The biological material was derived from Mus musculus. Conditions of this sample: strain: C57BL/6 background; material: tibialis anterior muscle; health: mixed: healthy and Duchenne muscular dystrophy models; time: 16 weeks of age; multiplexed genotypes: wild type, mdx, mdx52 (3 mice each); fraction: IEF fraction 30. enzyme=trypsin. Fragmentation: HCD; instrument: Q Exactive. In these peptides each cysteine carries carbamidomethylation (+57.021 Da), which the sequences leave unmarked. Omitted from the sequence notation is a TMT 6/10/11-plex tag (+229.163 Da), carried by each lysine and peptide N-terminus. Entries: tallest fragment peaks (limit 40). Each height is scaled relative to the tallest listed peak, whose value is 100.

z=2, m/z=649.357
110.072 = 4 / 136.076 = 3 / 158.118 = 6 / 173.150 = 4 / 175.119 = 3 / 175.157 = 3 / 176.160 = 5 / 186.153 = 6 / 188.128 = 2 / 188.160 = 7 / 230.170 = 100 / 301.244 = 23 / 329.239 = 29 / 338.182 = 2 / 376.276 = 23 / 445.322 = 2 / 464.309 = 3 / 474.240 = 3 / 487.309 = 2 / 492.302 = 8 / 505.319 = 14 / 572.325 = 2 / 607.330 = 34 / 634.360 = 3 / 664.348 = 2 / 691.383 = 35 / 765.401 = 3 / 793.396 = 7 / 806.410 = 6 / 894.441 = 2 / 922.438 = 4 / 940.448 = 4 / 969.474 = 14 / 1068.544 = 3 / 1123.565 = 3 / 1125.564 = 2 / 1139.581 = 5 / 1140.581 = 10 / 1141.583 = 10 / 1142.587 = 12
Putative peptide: VYDGEEK, very strong, 99%
Molecular formula: C52[13C]8H94N10[15N]2O19
Matched intensity: 76%
Bonds covered: 6 of 6
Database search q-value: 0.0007
Protein: Vacuolar protein-sorting-associated protein 36 (Vps36, Q91XD6)
Residues: 26-32
Protein's organism: Mus musculus
Order not fixed by the main ion series: none
Matched peaks: {"y1 +K": 376.28, "y2 +E": 505.32, "y3 +E": 634.36, "y4 +G": 691.38, "y5 +D": 806.41, "y6 +Y": 969.47, "b1 +V": 329.24, "b2 +Y": 492.30, "b3 +D": 607.33, "b4 +G": 664.35, "b5 +E": 793.40, "b6 +E": 922.44, "y2-H2O": 487.31, "a1": 301.24, "a2": 464.31, "a5": 765.40, "a6": 894.44, "imm. Y": 136.08, "tag ion": 230.17}